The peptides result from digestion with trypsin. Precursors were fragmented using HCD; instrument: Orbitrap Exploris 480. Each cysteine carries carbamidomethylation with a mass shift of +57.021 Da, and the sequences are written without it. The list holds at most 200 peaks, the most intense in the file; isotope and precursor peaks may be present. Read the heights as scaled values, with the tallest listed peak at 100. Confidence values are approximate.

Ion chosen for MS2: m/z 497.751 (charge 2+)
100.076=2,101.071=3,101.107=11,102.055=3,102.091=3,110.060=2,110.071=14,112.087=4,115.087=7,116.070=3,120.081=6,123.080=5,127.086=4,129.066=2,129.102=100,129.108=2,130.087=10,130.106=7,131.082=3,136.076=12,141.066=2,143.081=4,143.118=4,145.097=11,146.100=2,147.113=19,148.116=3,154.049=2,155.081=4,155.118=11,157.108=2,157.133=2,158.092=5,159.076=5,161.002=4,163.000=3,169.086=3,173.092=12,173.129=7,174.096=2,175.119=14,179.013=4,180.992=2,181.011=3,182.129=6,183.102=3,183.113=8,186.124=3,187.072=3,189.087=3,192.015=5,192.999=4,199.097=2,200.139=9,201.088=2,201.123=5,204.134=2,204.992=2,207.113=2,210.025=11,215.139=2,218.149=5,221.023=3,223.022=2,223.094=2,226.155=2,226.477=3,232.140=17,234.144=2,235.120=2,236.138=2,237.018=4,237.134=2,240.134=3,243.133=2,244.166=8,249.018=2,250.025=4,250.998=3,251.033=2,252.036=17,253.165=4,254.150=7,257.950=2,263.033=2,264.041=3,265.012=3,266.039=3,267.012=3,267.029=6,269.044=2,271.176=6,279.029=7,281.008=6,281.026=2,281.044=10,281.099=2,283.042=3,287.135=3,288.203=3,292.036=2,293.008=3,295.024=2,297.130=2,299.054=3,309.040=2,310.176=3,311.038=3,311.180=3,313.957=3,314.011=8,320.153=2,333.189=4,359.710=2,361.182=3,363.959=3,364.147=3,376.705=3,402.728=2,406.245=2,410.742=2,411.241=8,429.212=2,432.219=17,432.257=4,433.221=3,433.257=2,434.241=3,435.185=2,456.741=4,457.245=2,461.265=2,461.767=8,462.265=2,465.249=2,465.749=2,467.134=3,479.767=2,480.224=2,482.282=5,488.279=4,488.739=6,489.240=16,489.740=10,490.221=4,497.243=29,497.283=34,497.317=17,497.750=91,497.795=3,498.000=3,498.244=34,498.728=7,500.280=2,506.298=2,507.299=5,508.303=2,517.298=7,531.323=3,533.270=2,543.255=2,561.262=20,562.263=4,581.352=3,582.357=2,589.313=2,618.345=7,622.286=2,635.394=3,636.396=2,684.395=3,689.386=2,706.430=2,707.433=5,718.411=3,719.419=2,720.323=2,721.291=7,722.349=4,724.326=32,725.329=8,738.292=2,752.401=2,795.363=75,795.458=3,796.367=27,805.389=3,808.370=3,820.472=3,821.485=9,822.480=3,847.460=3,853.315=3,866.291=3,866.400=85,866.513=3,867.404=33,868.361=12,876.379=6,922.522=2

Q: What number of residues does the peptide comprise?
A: Residues: 9.

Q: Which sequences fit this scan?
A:
1. KAAYEAEGR 99%

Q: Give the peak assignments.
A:
m/z 101.107: a1
m/z 102.055: E immonium
m/z 112.087: R-NH3 immonium
m/z 115.087: int AA-CO
m/z 136.076: Y immonium
m/z 143.081: int AA
m/z 157.108: y1-H2O
m/z 158.092: y1-NH3
m/z 159.076: int EG-CO
m/z 173.092: int EA-CO
m/z 174.096: int EA-CO 13C
m/z 175.119: y1
m/z 182.129: b2-H2O
m/z 183.113: b2-NH3
m/z 187.072: int EG
m/z 200.139: b2
m/z 201.088: int EA
m/z 232.140: y2
m/z 253.165: b3-H2O
m/z 254.150: b3-NH3
m/z 271.176: b3
m/z 361.182: y3
m/z 364.147: int AYE
m/z 406.245: a4
m/z 432.219: y4
m/z 433.221: y4 13C
m/z 434.241: b4
m/z 435.185: int AAYE
m/z 489.240: precursor-NH3 2+
m/z 489.740: precursor-NH3 2+ 13C
m/z 497.750: precursor 2+
m/z 543.255: y5-H2O
m/z 561.262: y5
m/z 562.263: y5 13C
m/z 724.326: y6
m/z 725.329: y6 13C
m/z 795.363: y7
m/z 796.367: y7 13C
m/z 866.400: y8
m/z 867.404: y8 13C

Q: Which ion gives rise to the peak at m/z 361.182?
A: m/z 361.182 = y3; the last 3 residues (EGR), charge 1+.

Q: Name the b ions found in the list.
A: b2, b3 and b4.